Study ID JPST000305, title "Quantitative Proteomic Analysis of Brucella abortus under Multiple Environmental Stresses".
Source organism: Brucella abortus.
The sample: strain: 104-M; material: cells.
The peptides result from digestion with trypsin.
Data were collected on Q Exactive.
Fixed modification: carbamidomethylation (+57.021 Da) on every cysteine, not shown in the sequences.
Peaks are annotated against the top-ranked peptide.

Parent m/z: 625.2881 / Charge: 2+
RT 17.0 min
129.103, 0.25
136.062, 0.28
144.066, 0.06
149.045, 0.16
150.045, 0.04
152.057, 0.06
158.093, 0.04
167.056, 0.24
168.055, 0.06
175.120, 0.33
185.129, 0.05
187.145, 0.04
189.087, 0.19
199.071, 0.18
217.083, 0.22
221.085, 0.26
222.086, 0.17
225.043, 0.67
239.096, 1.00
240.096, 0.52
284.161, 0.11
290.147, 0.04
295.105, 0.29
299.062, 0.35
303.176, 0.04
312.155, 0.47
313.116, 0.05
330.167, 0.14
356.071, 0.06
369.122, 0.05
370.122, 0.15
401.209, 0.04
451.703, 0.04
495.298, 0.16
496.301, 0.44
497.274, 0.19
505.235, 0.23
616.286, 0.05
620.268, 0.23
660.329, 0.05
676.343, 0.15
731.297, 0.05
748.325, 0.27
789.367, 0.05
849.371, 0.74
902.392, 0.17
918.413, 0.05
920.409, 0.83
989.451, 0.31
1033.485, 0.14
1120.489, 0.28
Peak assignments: 175.12: y1+; 290.15: y2+; 505.24: y4+; 620.27: y5+; 748.33: y6+; 849.37: y7+; 920.41: y8+; 1033.49: y9+; 217.08: b2+; 330.17: b3+; 158.09: y1-NH3+; 731.30: y6-NH3+; 902.39: y8-H2O+; 451.70: y8-H2O++; 199.07: b2-H2O+; 312.16: b3-H2O+; 189.09: a2+; 616.29: precursor-H2O++
Candidates:
* DTLATQDNTDR (99%)
Mods: none
Chemical formula: C48H80N16O23
Bonds covered: 8 of 10
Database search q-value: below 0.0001
From protein: DUF1223 domain-containing protein (BruAb1_0089, Q57FS9)
Taxon: Brucella abortus
Observed mass: 1248.562 Da